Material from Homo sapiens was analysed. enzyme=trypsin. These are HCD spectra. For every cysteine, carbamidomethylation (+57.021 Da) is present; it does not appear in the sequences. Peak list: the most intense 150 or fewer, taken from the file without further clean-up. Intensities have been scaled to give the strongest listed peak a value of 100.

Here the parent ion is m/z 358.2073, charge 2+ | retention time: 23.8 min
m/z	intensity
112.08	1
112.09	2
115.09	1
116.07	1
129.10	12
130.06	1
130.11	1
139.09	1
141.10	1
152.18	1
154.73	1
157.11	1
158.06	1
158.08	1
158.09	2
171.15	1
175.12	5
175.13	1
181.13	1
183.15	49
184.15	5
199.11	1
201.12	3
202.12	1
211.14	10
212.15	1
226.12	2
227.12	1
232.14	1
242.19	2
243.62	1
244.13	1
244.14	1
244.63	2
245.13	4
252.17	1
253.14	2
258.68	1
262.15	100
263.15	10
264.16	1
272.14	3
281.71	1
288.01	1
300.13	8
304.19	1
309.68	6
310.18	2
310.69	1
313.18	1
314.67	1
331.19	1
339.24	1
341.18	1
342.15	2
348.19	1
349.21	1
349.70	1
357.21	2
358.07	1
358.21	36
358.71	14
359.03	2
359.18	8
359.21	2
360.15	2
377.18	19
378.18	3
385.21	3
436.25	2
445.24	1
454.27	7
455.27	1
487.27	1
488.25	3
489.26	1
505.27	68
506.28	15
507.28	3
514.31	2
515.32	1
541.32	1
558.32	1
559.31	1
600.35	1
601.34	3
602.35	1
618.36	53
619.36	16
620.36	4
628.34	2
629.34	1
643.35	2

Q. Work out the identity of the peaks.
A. [(112.09, "immonium R-NH3"), (157.11, "y1-H2O"), (158.09, "y1-NH3"), (175.12, "y1"), (183.15, "a2"), (184.15, "a2 iso1"), (211.14, "b2"), (212.15, "b2 iso1"), (242.19, "internal LK"), (244.13, "internal KD"), (244.14, "y2-H2O"), (244.63, "y4-NH3++"), (245.13, "y2-NH3"), (253.14, "y4++"), (262.15, "y2"), (263.15, "y2 iso1"), (264.16, "y2 iso2"), (309.68, "y5++"), (310.18, "y5++ iso1"), (310.69, "y5++ iso2"), (339.24, "b3"), (349.21, "p-H2O++"), (349.70, "p-NH3++"), (357.21, "internal LKD"), (358.21, "p++"), (358.71, "p++ iso1"), (359.21, "p++ iso2"), (360.15, "y3-NH3"), (377.18, "y3"), (378.18, "y3 iso1"), (436.25, "b4-H2O"), (454.27, "b4"), (455.27, "b4 iso1"), (487.27, "y4-H2O"), (488.25, "y4-NH3"), (505.27, "y4"), (506.28, "y4 iso1"), (507.28, "y4 iso2"), (600.35, "y5-H2O"), (601.34, "y5-NH3"), (618.36, "y5"), (619.36, "y5 iso1"), (620.36, "y5 iso2")]

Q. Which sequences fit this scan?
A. PLKDSR (confidence 0.99)

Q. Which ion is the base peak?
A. m/z 262.15 corresponds to y2, i.e. the last 2 residues (SR), charge 1+.